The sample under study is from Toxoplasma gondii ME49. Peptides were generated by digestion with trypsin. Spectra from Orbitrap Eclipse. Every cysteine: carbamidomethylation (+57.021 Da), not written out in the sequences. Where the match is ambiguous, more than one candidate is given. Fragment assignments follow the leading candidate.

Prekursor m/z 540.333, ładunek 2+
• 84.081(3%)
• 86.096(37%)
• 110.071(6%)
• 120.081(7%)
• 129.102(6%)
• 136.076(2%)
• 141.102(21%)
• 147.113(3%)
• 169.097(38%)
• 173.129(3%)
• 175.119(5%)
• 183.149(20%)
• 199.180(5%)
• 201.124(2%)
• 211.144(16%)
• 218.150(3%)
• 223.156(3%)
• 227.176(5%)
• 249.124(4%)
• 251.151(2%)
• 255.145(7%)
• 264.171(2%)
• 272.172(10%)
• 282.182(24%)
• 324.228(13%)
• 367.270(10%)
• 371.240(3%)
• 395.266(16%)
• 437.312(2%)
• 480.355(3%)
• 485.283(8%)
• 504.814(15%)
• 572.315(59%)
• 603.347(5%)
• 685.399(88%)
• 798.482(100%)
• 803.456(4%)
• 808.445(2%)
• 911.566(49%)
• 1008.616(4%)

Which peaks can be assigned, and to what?
* 798.48 = y7
* 685.40 = y6
* 572.32 = y5
* 911.57 = y8
* 169.10 = b2
* 86.10 = imm(L/I)
* 282.18 = b3
* 141.10 = a2
* 183.15 = internal PI-28
* 395.27 = b4
* 211.14 = internal PI
* 504.81 = y9(2+)
* 324.23 = internal PIL
* 272.17 = y2
* 367.27 = a4
* 485.28 = y4
* 255.15 = y2-17
* 199.18 = internal IL-28
* 175.12 = y1
* 227.18 = internal IL
* 1008.62 = y9
* 371.24 = y3
* 173.13 = internal IS-28
* 201.12 = internal IS
* 437.31 = internal PILI
* 264.17 = b3-18

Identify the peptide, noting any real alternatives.
APILISNVPR
Estimated probability: 99%
Other possibilities: none